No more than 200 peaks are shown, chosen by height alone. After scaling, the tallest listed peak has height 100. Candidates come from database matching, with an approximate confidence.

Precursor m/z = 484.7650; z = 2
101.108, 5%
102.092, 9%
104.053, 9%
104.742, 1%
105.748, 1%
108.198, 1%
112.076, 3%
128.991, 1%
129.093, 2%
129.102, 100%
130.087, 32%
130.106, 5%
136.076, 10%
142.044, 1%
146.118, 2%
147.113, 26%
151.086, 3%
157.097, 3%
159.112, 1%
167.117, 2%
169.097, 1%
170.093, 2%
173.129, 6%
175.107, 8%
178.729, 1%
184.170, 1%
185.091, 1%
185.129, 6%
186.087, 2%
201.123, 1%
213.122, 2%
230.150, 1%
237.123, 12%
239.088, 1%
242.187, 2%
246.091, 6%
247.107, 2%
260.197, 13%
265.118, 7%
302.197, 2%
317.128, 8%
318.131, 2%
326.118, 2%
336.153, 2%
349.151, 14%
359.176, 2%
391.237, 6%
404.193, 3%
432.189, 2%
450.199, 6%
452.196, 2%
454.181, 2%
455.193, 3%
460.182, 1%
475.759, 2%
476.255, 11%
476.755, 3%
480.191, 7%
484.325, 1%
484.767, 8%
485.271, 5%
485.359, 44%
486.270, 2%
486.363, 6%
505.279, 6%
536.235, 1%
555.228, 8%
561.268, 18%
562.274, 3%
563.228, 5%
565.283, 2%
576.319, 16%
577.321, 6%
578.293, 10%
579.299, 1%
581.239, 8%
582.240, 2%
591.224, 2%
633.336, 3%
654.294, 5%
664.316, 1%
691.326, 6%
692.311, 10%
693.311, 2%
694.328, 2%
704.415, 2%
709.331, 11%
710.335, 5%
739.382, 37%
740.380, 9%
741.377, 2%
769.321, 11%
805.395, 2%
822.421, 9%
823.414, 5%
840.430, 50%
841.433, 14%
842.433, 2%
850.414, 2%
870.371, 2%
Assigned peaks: 129.102 y1-H2O, 840.430 y7, 739.382 y6, 130.087 y1-NH3, 147.113 y1, 561.268 b5-NH3, 576.319 y5, 841.433 y7 iso1, 349.151 int(YAN), 260.197 y2, 237.123 int(TY-CO), 476.255 parent-NH3++, 709.331 b6, 692.311 b6-NH3, 578.293 b5, 136.076 imm Y, 740.380 y6 iso1, 104.053 imm M, 822.421 b7, 484.767 parent++, 317.128 int(ANM), 480.191 int(YANM), 265.118 int(TY), 505.279 y4, 246.091 int(NM), 450.199 int(TYAN), 691.326 b6-H2O, 391.237 y3, 577.321 y5 iso1, 823.414 y7-NH3, 485.271 parent++ iso1, 710.335 b6 iso1, 130.106 y1-H2O iso1, 101.108 a1, 562.274 b5-NH3 iso1, 476.755 parent-NH3++ iso1, 186.087 int(AN), 475.759 parent-H2O++, 359.176 int(NMI), 247.107 int(TY-H2O), 842.433 y7 iso2, 741.377 y6 iso2, 336.153 int(TYA), 242.187 y2-H2O, 213.122 b2-NH3, 693.311 b6-NH3 iso1, 318.131 int(ANM) iso1, 805.395 b7-NH3, 230.150 b2, 579.299 b5 iso1
Peptide matches:
1. KTYANMIK, probability 0.99
Formula: C43H73N11O12S
Calculated mass: 967.5161 Da
Precursor error: -0.7 ppm
Explained intensity: 74%
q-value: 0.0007
Protein match: Magnesium-transporting ATPase, P-type 1 (mgtA, Q180M0)
Position in protein: 689-696
Taxon: Clostridioides difficile

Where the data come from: Derived from Clostridioides difficile 630. Sonication lysis, membrane enrichment by ultracentrifugation with high-salt/carbonate washes, cytosolic supernatant; SDS-PAGE, lanes cut into slices, in-gel trypsin digestion; nanoLC C18 80 min gradient; cytosol on LTQ Orbitrap XL top5, membrane on Q Exactive top10. Recorded for this sample: strain: 630Δerm; genotype: wild type; material: cells; medium: brain heart infusion; treatment: none (control, before nisin); time: 0 min; extract: membrane fraction; method: Q Exactive, top10 DDA. Proteins were digested with trypsin. Fragmentation was carried out by HCD.